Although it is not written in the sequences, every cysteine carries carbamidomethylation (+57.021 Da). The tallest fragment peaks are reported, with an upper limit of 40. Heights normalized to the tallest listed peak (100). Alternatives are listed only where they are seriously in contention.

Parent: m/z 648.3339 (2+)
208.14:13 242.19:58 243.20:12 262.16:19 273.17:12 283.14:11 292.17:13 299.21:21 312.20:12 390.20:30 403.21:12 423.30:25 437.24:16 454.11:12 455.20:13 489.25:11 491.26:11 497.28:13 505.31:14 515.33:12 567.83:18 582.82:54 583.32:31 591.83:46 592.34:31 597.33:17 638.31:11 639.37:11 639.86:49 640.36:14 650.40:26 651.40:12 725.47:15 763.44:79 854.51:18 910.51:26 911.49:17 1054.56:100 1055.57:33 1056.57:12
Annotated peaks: b2 (242.19), b3 (299.21), y3 (423.30), a5 (505.31), b5-H2O (515.33), y10++ (591.83), parent-H2O++ (639.37), y6 (763.44), y7 (910.51), y7 13C (911.49), y9 (1054.56), y9 13C (1055.57)
Shortlist:
1. LQGSFNPEYIK 0.99
Chemical formula: C60H90N14O18 | Share of listed intensity explained: 46% | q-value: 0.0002 | Protein: Tricalbin-3 (TCB3, Q03640) | Position in protein: 1244-1254 | Measured neutral mass: 1294.653 Da | Order taken from the database: N6-E8, Y9-K11

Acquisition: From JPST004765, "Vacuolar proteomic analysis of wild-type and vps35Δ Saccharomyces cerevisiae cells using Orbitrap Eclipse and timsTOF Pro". Sample: Saccharomyces cerevisiae. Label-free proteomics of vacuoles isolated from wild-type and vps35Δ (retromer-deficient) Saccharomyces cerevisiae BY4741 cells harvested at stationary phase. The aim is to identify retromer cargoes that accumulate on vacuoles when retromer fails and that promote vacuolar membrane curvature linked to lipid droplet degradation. Sample details: strain: BY4741; material: isolated vacuoles; genotype: wild type; time: stationary phase. Enzyme used for proteolysis: trypsin. Low-resolution MS/MS; allow 0.5 m/z on fragment masses.